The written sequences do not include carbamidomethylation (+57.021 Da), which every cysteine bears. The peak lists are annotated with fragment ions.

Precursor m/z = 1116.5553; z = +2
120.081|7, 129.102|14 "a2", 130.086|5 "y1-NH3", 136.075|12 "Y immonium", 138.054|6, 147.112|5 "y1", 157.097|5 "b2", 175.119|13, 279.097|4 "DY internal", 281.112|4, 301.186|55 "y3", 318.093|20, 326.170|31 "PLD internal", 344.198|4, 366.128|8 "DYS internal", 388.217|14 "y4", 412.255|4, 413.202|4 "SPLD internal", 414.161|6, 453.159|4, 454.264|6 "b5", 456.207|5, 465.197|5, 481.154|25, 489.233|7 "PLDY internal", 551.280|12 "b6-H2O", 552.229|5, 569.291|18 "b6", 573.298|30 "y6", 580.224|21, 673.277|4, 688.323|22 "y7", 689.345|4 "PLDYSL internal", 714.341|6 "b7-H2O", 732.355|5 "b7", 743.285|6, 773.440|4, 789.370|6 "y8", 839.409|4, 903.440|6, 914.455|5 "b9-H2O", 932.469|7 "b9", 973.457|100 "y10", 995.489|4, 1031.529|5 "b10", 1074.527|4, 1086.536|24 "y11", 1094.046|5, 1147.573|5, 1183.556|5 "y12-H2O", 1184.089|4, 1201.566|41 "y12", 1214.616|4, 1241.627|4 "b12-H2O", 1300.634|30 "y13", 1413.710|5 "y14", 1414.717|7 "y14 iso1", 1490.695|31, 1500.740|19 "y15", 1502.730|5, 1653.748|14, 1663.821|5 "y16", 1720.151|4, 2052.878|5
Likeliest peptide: VGSPLDYSLVDLPSTN(+0.98)GQSPGK
How sure: 0.99
Mods: deamidation on N16
Chemical formula: C97H154N24O36
Precursor error: +0.1 ppm
Source protein: Remodeling and spacing factor 1 (RSF1, Q96T23)
Residues: 1357-1378
Taxon: Homo sapiens
Order not shown by the fragments: V1-G2, S3-L5, P13-S14, G17-Q18, P20-G21

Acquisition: The sample derives from Homo sapiens. The protease used was trypsin. Ions fragmented via HCD.